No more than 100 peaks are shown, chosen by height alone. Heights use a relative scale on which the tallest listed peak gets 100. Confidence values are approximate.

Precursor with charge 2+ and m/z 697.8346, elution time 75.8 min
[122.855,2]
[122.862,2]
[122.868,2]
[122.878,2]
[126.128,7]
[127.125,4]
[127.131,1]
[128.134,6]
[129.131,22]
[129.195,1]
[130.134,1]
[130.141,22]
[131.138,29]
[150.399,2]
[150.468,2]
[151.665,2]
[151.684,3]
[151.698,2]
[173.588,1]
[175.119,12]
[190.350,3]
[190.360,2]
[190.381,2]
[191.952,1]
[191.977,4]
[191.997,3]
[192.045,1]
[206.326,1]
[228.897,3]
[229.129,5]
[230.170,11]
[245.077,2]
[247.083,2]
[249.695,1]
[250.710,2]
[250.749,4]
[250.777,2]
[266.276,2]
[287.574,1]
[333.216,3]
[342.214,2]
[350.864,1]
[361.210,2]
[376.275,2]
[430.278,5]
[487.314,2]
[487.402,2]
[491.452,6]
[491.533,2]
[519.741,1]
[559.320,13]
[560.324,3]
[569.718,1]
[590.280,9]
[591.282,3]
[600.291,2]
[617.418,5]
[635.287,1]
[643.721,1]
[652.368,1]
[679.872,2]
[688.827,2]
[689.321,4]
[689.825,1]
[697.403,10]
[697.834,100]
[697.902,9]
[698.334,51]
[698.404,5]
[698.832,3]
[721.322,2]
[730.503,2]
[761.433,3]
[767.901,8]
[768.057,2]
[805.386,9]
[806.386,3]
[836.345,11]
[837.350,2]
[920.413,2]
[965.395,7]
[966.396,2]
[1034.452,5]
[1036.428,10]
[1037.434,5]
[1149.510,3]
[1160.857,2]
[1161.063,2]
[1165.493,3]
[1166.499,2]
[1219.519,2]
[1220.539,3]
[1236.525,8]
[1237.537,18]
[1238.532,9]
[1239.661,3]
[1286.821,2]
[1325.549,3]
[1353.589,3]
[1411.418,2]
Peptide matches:
  [TMT6plex]-MNDMDEAIAR (99%)
Mods: a TMT 6/10/11-plex tag on the N-terminus; Chemical formula: C53[13C]4H96N15[15N]O20S2; Precursor mass error: +1.0 ppm; Explained intensity: 68%; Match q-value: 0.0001; Neutral mass: 1393.655 Da; Order not fixed by the main ion series: none
Identified fragments: {"126.128": "tag reporter", "127.125": "tag reporter", "127.131": "tag reporter", "128.134": "tag reporter", "129.131": "tag reporter", "130.134": "tag reporter", "130.141": "tag reporter", "131.138": "tag reporter", "175.119": "y1+", "229.129": "y2-NH3+", "230.170": "cleaved tag", "245.077": "internal DE", "333.216": "a1+", "342.214": "y3-NH3+", "361.210": "b1+", "430.278": "y4+", "559.320": "y5+", "560.324": "y5+ 13C", "590.280": "b3+", "591.282": "b3+ 13C", "688.827": "prec-H2O++", "689.321": "prec-NH3++", "689.825": "prec-NH3++ 13C", "697.834": "prec++", "698.334": "prec++ 13C", "698.832": "prec++ 13C2", "721.322": "b4+", "805.386": "y7+", "806.386": "y7+ 13C", "836.345": "b5+", "837.350": "b5+ 13C", "920.413": "y8+", "965.395": "b6+", "966.396": "b6+ 13C", "1034.452": "y9+", "1036.428": "b7+", "1037.434": "b7+ 13C", "1149.510": "b8+", "1220.539": "b9+"}

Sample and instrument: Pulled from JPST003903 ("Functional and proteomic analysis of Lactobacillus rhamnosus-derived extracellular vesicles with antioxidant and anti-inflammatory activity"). Source organism: Lacticaseibacillus rhamnosus. Protease used: trypsin. How were the ions fragmented? By HCD.